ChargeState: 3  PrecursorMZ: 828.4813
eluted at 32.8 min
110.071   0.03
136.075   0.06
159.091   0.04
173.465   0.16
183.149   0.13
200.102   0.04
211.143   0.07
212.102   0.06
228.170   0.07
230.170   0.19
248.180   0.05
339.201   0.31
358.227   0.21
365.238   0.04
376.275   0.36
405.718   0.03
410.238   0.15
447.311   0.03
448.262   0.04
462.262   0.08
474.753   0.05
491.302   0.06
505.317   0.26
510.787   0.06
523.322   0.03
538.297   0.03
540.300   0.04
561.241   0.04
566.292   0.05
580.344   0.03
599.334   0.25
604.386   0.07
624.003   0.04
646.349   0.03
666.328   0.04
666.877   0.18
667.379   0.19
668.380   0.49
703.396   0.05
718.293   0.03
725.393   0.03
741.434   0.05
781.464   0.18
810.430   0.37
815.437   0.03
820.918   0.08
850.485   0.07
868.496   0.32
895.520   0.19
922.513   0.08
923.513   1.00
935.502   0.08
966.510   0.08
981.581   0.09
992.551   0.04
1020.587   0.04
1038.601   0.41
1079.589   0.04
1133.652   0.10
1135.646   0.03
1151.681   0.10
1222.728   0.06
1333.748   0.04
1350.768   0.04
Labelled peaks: 136.075 = imm Y, 183.149 = IP-28 internal, 200.102 = QA internal, 211.143 = IP internal, 212.102 = PN internal, 230.170 = tag ion, 339.201 = PIQ internal, 358.227 = b1, 376.275 = y1, 410.238 = PIQA internal, 505.317 = y2, 523.322 = PIQAI internal, 566.292 = PGSPNI internal, 580.344 = PIQAIG internal, 599.334 = b4, 667.379 = y10-17(2+), 668.380 = y3, 781.464 = y4, 810.430 = b6, 850.485 = y5-18, 868.496 = y5, 895.520 = a7, 923.513 = b7, 981.581 = y6, 1038.601 = y7, 1133.652 = b9, 1151.681 = y8, 1222.728 = y9, 1333.748 = y10-17
Candidate sequences:
  (+229.16)-QPGSPNIPIQAIGLSLYEK(+229.16) | confident
Mods: a TMT 6/10/11-plex tag on the N-terminus and a TMT 6/10/11-plex tag on K19 | Elemental formula: C108[13C]8H189N25[15N]2O32 | Calculated mass: 2482.4201 Da | Precursor mass error: +0.8 ppm | Cleavages seen: 14 of 18 | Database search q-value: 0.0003 | Organism: Chaetomium thermophilum | Order not shown by the fragments: P2-S4, P5-N6, P8-I9

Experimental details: Taxonomy: Thermochaetoides thermophila. Experimental condition: strain: CGMCC 3.17990; material: mycelium; medium: CCM medium; time: 3 days growth; temperature: 30, 50 and 55 °C mixed in one TMT set; fraction: 18. Peptides were produced with trypsin as the protease. Fragmentation: HCD; instrument: Q Exactive Plus.